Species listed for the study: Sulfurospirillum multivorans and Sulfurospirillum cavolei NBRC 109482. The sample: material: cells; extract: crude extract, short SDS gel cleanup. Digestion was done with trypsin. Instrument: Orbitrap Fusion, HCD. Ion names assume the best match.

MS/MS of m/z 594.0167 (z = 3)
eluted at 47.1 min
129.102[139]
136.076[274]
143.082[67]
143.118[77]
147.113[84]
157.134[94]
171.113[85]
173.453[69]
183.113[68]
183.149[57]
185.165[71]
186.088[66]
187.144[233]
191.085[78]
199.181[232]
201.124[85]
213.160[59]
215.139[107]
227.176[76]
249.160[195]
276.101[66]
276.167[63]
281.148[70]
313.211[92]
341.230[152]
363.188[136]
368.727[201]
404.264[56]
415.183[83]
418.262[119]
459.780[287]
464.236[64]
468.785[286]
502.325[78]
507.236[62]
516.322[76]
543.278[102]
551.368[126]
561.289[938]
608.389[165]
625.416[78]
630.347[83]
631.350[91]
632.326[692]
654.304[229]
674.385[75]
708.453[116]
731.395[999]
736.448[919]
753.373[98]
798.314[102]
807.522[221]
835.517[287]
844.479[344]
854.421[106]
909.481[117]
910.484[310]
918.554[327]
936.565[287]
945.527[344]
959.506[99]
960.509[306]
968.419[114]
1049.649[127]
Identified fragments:
- y7, 731.395
- y5, 561.289
- b7, 736.448
- y6, 632.326
- y8, 844.479
- y9, 945.527
- b9-H2O, 918.554
- b9-H2O²⁺, 459.780
- b9, 936.565
- b8, 835.517
- b9²⁺, 468.785
- int TI-CO, 187.144
- a8, 807.522
- b7²⁺, 368.727
- b6, 608.389
- b3, 341.230
- y1-H2O, 129.102
- y3, 363.188
- b10, 1049.649
- b5, 551.368
- b8²⁺, 418.262
- a7, 708.453
- int TI, 215.139
- y5-H2O, 543.278
- a2, 157.134
- int VT, 201.124
- int LG, 171.113
- y1, 147.113
- int PTSE, 415.183
- int LG-CO, 143.118
- b10-H2O²⁺, 516.322
- int IV-CO, 185.165
- y5²⁺, 281.148
- int VT-H2O, 183.113
- int GQ, 186.088
- y4, 464.236
- int IV, 213.160
Candidate peptides:
#1 ALRPLGQVTIVAPTSEK (99%)
Mods: none; Molecular formula: C79H138N22O24; Calculated monoisotopic mass: 1779.0254 Da; Precursor mass error: +1.6 ppm; Matched intensity: 73%; Bond coverage: 12 of 16; Protein: 5'-nucleotidase SurE (surE, A0AA86DX33); Location: 23-39; Organism: Sulfurospirillum multivorans; Measured neutral mass: 1779.028 Da; Stretches of unproven order: A1-R3, P4-L5, S15-E16